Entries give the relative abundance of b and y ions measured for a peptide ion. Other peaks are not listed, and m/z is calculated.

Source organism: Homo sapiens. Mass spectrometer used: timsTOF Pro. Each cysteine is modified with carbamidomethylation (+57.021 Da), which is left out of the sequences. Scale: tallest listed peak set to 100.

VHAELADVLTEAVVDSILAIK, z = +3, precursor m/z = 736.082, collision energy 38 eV
m/z=308.172; rel=78; ion=b3
m/z=331.234; rel=45; ion=y3
m/z=368.685; rel=68; ion=b7²⁺
m/z=437.214; rel=52; ion=b4
m/z=444.318; rel=72; ion=y4
m/z=557.402; rel=53; ion=y5
m/z=589.806; rel=82; ion=b11²⁺
m/z=621.336; rel=48; ion=b6
m/z=625.325; rel=51; ion=b12²⁺
m/z=644.434; rel=100; ion=y6
m/z=736.362; rel=47; ion=b7
m/z=759.461; rel=60; ion=y7
m/z=825.423; rel=40; ion=b16²⁺
m/z=835.431; rel=47; ion=b8
m/z=858.529; rel=38; ion=y8
m/z=948.515; rel=29; ion=b9
m/z=957.598; rel=55; ion=y9
m/z=1028.635; rel=23; ion=y10
m/z=1157.678; rel=37; ion=y11
m/z=1178.605; rel=19; ion=b11

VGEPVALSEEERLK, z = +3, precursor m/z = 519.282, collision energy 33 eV
m/z=416.298; rel=20; ion=y3
m/z=537.793; rel=100; ion=y9²⁺
m/z=545.341; rel=76; ion=y4
m/z=587.327; rel=38; ion=y10²⁺
m/z=635.854; rel=67; ion=y11²⁺
m/z=803.426; rel=71; ion=y6
m/z=890.458; rel=68; ion=y7
m/z=1003.542; rel=44; ion=y8
m/z=1074.579; rel=47; ion=y9

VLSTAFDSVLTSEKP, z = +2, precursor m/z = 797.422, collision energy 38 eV
m/z=213.160; rel=29; ion=b2
m/z=300.192; rel=100; ion=b3
m/z=373.208; rel=90; ion=y3
m/z=460.240; rel=34; ion=y4
m/z=472.277; rel=65; ion=b5
m/z=561.288; rel=29; ion=y5
m/z=674.372; rel=32; ion=y6
m/z=734.372; rel=37; ion=b7
m/z=860.472; rel=42; ion=y8
m/z=920.472; rel=5; ion=b9
m/z=975.499; rel=34; ion=y9
m/z=1122.568; rel=34; ion=y10
m/z=1193.605; rel=34; ion=y11
m/z=1294.652; rel=5; ion=y12
m/z=1381.685; rel=46; ion=y13

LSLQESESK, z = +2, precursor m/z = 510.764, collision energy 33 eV
m/z=234.145; rel=75; ion=y2
m/z=450.219; rel=100; ion=y4
m/z=579.262; rel=72; ion=y5
m/z=707.321; rel=41; ion=y6
m/z=820.405; rel=40; ion=y7
m/z=907.437; rel=38; ion=y8

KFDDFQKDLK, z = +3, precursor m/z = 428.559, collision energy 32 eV
m/z=260.197; rel=100; ion=y2
m/z=503.319; rel=97; ion=y4
m/z=506.225; rel=51; ion=b4
m/z=631.377; rel=67; ion=y5
m/z=778.446; rel=63; ion=y6
m/z=1008.500; rel=28; ion=y8

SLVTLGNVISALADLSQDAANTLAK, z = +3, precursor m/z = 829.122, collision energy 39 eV
m/z=432.282; rel=100; ion=y4
m/z=685.388; rel=87; ion=b7
m/z=688.399; rel=75; ion=y7
m/z=803.426; rel=70; ion=y8
m/z=897.540; rel=89; ion=b9
m/z=931.484; rel=50; ion=y9
m/z=1018.516; rel=42; ion=y10
m/z=1317.664; rel=33; ion=y13

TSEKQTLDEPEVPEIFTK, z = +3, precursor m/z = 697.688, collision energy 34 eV
m/z=395.229; rel=75; ion=y3
m/z=452.225; rel=95; ion=b8²⁺
m/z=508.313; rel=68; ion=y4
m/z=516.746; rel=84; ion=b9²⁺
m/z=530.290; rel=59; ion=y9²⁺
m/z=574.283; rel=34; ion=b5
m/z=629.794; rel=18; ion=b11²⁺
m/z=675.331; rel=41; ion=b6
m/z=734.408; rel=100; ion=y6
m/z=788.415; rel=32; ion=b7
m/z=833.477; rel=36; ion=y7
m/z=887.467; rel=56; ion=y15²⁺
m/z=903.442; rel=25; ion=b8
m/z=962.519; rel=31; ion=y8
m/z=1032.484; rel=34; ion=b9
m/z=1059.572; rel=53; ion=y9